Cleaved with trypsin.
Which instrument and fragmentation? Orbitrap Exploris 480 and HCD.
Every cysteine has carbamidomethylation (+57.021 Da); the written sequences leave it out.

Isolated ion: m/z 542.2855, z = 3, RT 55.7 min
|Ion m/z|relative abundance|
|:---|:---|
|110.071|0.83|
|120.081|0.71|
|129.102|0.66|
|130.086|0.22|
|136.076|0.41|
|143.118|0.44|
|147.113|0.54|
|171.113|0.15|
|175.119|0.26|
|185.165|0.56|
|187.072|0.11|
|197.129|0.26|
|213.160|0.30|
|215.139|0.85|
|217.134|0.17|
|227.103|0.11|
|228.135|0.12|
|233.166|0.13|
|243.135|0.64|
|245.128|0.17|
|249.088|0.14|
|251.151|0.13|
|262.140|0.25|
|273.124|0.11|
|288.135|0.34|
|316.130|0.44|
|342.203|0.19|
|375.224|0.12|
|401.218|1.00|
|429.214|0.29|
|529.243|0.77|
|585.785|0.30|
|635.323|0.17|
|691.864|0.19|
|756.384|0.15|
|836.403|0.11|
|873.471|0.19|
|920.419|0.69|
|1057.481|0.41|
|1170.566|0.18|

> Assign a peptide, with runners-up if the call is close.
IELVIHGEETELDK
Assignment confidence: near certain

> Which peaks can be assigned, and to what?
imm H 110.071 | y1-18 129.102 | y1-17 130.086 | y1 147.113 | LV-28 internal 185.165 | GE internal 187.072 | LV internal 213.160 | a2 215.139 | b2 243.135 | IH internal 251.151 | y2 262.140 | ELV internal 342.203 | y3 375.224 | y9^2+ 529.243 | y10^2+ 585.785 | y11^2+ 635.323 | y12^2+ 691.864 | y13^2+ 756.384 | y8 920.419 | y9 1057.481 | y10 1170.566

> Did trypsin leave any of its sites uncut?
No, none.

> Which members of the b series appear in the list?
b2.